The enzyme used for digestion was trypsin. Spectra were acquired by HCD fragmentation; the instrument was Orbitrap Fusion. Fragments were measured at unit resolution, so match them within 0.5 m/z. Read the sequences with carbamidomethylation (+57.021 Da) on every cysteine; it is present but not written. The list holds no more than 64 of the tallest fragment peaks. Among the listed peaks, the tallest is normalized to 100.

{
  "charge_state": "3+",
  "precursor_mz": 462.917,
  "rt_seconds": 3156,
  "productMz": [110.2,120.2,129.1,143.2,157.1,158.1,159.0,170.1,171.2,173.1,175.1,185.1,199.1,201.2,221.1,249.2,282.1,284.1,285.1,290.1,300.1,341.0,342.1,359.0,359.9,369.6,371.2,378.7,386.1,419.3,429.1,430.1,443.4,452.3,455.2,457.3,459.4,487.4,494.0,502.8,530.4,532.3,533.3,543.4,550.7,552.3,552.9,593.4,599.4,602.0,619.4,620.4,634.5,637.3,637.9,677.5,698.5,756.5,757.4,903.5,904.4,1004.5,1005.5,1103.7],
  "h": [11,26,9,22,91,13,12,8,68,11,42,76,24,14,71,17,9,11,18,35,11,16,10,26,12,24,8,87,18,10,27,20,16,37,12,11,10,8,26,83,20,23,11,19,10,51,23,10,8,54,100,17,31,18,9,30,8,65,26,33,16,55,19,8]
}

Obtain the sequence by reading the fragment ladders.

The neutral mass of the precursor (m/z 462.917, 3+) is 1385.729 Da.

In the y series, reading runs from the C-terminus and begins at water plus a proton (19.018):
y1 175.1: +156.1 = R
y2 290.1: +115.0 = D
y3 419.3: +129.2 = E
y4 532.3: +113.0 = L/I
y5 619.4: +87.1 = S
y6 756.5: +137.1 = H
y7 903.5: +147.0 = F
y8 1004.5: +101.0 = T
y9 1103.7: +99.2 = V
Between the last y ion and the whole peptide (MH+): 283.0 = a gap consistent with P + W

The steps fix <283.0>VTFHSLEDR, where a mass stands for residues that they leave open. I and L are not distinguished.

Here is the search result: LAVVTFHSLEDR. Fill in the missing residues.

LAV accounts for the 283.0 gap (calc. 283.190).
The peptide's calculated mass is 1385.730 Da.

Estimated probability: 0.99
Labelled peaks:
mz,ion
110.2,H immonium
120.2,F immonium
157.1,y1-H2O or a2
175.1,y1
185.1,b2
290.1,y2
378.7,y6^2
419.3,y3
443.4,y7-H2O^2
452.3,y7^2
457.3,precursor-H2O^3
502.8,y8^2
532.3,y4
543.4,y9-H2O^2
552.3,y9^2
602.0,y10^2
619.4,y5
620.4,y5 iso1
637.3,y11^2
756.5,y6
757.4,y6 iso1
903.5,y7
904.4,y7 iso1
1004.5,y8
1005.5,y8 iso1
1103.7,y9